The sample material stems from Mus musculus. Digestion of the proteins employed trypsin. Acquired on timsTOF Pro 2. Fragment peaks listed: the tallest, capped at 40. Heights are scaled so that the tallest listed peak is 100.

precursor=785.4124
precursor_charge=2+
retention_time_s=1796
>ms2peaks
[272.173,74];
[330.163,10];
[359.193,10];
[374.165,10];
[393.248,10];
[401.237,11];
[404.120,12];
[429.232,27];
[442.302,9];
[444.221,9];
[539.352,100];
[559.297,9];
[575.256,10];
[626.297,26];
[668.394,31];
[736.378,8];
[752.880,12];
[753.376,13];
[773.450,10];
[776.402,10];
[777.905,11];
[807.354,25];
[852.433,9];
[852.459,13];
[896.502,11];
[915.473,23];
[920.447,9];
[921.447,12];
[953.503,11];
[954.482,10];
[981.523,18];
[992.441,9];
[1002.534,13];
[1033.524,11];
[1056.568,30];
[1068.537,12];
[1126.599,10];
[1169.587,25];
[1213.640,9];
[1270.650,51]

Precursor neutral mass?
It comes to 1568.810 Da, via (m/z − 1.00728) × 2.

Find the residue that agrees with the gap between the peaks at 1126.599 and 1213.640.
Subtraction gives 87.041, which matches the residue mass of serine (S) (87.032).

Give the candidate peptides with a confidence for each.
- WIGSETDLEPPVVK: high

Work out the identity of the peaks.
442.302: y4
539.352: y5
668.394: y6
896.502: y8
1126.599: y10
1213.640: y11
1270.650: y12
444.221: b4
272.173: a2
776.402: prec-H2O++
330.163: int TDL
393.248: int PPVV

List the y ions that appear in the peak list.
y4, y5, y6, y8, y10, y11 and y12.

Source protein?
Protein phosphatase 1 regulatory subunit 12A (Ppp1r12a, Q9DBR7), residues 17 to 30.